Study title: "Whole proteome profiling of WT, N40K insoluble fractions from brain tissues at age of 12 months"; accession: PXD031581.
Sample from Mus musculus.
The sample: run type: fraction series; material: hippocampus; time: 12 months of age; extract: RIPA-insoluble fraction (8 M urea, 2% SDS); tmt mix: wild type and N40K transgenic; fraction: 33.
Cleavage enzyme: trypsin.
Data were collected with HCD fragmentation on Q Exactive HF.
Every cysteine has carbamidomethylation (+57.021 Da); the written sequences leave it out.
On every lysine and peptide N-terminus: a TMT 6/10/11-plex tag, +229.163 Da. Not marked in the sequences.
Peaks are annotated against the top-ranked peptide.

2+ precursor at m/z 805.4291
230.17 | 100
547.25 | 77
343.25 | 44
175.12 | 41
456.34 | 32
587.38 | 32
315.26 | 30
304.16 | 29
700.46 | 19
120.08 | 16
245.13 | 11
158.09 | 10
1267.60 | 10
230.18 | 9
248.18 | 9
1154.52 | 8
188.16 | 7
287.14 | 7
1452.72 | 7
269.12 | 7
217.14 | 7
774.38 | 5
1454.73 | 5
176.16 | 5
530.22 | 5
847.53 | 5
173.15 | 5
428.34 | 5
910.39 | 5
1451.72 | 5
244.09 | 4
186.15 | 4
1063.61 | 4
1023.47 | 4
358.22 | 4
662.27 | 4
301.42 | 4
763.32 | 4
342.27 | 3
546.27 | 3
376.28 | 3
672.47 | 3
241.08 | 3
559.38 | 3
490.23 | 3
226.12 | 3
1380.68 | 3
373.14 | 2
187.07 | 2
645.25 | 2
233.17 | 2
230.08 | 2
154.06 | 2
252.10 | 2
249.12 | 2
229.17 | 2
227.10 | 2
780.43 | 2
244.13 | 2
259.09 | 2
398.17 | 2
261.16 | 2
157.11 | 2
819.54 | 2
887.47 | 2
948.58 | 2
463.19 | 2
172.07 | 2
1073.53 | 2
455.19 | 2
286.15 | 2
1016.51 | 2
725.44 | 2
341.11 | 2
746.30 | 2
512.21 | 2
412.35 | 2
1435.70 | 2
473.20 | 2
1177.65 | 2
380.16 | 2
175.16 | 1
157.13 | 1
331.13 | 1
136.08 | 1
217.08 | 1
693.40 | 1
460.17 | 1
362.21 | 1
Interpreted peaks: immonium F 120.08; y1-18 157.11; y1-17 158.09; y1 175.12; int(GE) 187.07; int(TD) 217.08; int(IM-28) 217.14; int(DGG) 230.08; cleaved tag 230.17; int(LF-28) 233.17; int(EE-18) 241.08; int(GGE) 244.09; int(IM) 245.13; int(FT) 249.12; int(EE) 259.09; int(LF) 261.16; y2-18 286.15; y2-17 287.14; y2 304.16; a1 315.26; int(TDGG) 331.13; b1 343.25; int(IML) 358.22; int(LFT) 362.21; int(GGEE) 373.14; a2 428.34; b2 456.34; y4-17 473.20; y4 490.23; y5-17 530.22; y5 547.25; a3 559.38; b3 587.38; y6-17 645.25; y6 662.27; a4 672.47; b4 700.46; y7-17 746.30; y7 763.32; a5 819.54; b5 847.53; y8 910.39; b6 948.58; y9 1023.47; b7 1063.61; y10 1154.52; b9 1177.65; y11 1267.60
Top hit: IIMLFTDGGEER (0.99)
Mods: only the fixed ones; Elemental formula: C68[13C]4H117N16[15N]O22S; Calculated mass: 1608.8384 Da; Intensity explained: 81%; Cleavages seen: 11 of 11; Source protein: Voltage-dependent calcium channel subunit alpha-2/delta-1 (Cacna2d1, O08532); Organism: Mus musculus; Residues whose order the peaks leave open: none